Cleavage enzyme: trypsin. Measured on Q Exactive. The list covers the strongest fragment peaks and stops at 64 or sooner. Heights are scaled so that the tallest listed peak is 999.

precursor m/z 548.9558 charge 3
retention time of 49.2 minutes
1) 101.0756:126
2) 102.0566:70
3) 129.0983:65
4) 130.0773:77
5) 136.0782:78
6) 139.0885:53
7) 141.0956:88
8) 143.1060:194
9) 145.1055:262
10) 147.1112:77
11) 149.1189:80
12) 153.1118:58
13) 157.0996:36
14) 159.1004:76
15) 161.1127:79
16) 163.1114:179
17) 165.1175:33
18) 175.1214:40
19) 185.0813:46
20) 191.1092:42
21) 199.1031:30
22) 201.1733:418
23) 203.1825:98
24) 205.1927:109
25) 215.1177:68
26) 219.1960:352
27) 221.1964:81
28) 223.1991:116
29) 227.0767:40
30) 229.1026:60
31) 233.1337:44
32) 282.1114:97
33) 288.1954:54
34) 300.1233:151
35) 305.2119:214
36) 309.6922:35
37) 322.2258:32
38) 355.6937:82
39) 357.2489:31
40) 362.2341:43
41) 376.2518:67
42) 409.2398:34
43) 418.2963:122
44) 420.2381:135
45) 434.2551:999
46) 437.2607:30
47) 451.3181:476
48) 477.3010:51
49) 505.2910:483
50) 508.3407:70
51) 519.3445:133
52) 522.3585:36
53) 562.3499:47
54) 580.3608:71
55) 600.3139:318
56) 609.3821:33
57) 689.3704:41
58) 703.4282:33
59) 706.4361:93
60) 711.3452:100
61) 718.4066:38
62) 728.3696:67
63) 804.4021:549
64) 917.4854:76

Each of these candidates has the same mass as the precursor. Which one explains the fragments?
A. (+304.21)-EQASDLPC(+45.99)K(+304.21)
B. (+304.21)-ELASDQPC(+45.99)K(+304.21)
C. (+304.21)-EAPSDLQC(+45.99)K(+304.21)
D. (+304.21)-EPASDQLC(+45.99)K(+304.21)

C fits best.

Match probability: 0.99
Interpreted peaks:
b1 434.2551
b5 804.4021
b2 505.2910
y1 451.3181
y2 600.3139
intact tag 305.2119
y3-NH3 711.3452
b6 917.4854
y3 728.3696
a2 477.3010
b4 689.3704